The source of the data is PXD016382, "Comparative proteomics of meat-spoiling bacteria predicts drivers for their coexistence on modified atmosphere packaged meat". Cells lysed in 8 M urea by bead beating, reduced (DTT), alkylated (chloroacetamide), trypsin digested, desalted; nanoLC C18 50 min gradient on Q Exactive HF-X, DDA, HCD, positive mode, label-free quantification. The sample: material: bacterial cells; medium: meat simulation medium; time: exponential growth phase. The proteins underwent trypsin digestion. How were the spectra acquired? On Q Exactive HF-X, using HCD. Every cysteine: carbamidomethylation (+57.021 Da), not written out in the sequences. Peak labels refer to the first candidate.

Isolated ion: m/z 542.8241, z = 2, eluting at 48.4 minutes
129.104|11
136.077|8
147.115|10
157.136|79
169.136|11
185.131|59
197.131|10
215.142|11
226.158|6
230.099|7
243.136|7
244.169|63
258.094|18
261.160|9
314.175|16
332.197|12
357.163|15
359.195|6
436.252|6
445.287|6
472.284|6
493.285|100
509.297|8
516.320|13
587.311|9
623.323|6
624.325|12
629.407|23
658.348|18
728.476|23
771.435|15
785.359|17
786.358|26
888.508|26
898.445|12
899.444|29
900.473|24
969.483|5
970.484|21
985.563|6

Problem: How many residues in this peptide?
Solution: 11 residues.

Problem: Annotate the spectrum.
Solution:
129.104 y_1-H2O
147.115 y_1
169.136 a_2
197.131 b_2
261.160 y_3
332.197 y_4
357.163 b_3
445.287 y_5
493.285 y_10^2+
516.320 y_6
629.407 y_7
728.476 y_8
888.508 y_9
985.563 y_10

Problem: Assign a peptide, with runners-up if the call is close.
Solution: VPCVLAIAGGK
P(correct): 0.90
Likely also present: ALELADIDPK (2+), giving b_2 185.131, y_2 244.169, b_3 314.175, y_3 359.195, y_4 472.284, y_5 587.311, y_6 658.348, y_7 771.435, y_8 900.473